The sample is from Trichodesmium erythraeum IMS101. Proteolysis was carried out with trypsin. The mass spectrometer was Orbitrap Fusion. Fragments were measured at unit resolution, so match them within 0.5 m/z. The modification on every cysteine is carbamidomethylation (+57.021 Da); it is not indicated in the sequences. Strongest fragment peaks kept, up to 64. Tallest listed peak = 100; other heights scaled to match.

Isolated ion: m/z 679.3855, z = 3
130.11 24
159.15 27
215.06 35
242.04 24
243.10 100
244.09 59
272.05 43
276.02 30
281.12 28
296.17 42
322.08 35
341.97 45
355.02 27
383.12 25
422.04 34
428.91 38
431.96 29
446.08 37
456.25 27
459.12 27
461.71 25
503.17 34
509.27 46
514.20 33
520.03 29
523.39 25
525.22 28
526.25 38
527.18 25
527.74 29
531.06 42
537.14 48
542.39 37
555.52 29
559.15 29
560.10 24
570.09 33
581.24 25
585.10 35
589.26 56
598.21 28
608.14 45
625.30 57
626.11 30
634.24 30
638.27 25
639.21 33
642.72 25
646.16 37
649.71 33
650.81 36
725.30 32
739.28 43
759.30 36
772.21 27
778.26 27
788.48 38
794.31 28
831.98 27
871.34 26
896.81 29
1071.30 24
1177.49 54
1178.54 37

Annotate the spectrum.
b2 at 243.10 | y9++ at 537.14 | b3 at 341.97 | b5 at 542.39 | y6 at 646.16 | y7 at 759.30 | a2 at 215.06 | b6 or b11++ at 639.21 | b16++ at 896.81 | immonium W at 159.15 | y11++ at 642.72 | y1-NH3 at 130.11

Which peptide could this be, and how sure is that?
- LEVISPLPNWQITTSLPK (firm, 99%)

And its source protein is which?
Peptidase M61 (Tery_1038, Q117B4), residues 152 to 169.

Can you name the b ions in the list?
b2, b3, b5 and b16.

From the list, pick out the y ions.
y6, y7, y9 and y11.